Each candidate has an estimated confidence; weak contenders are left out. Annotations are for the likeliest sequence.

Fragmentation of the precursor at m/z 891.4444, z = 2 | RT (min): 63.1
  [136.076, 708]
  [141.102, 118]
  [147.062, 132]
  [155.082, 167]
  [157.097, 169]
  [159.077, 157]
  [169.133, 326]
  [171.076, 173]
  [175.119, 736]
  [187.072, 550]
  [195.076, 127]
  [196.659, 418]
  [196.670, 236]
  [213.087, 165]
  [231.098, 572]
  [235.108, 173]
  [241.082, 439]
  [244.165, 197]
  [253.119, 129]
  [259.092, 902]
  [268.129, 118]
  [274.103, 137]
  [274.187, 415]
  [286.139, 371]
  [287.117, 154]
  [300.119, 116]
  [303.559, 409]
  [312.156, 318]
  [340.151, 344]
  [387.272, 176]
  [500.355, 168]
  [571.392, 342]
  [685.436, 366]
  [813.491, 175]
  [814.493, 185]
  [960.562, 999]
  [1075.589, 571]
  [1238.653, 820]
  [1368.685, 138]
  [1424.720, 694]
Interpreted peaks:
175.12,y1 +R
274.19,y2 +V
387.27,y3 +I
500.36,y4 +L
571.39,y5 +A
685.44,y6 +N
813.49,y7 +Q
960.56,y8 +F
1075.59,y9 +D
1238.65,y10 +Y
1424.72,y12 +GE
259.09,b2 +EE
241.08,b2-H2O
340.15,b3-H2O
231.10,a2
157.10,int(VG)
159.08,int(GE-CO)
187.07,int(GE)
268.13,int(EVG-H2O)
286.14,int(EVG)
136.08,imm. Y
Peptide call: EEVGEYDFQNALIVR
Chance of being right: 99%
Modified residues: none | Chemical formula: C79H120N20O27 | Calculated monoisotopic mass: 1780.8632 Da | Mass error: +6.2 ppm | Explained intensity: 72% | Bonds covered: 12 of 14 | From protein: Albumin (ALB, P35747) | Residues: 419-433 | Species: Equus caballus | Observed mass: 1780.874 Da | Specificity: one end was not made by the enzyme | Order not shown by the fragments: G4-E5

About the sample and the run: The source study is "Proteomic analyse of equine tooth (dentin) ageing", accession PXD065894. The sample is from Equus caballus. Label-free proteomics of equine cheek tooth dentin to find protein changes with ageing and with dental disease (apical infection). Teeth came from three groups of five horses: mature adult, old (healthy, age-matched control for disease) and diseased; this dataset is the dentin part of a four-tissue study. Sample details: material: dentin. The enzyme used for digestion was trypsin. Instrument | Q Exactive HF.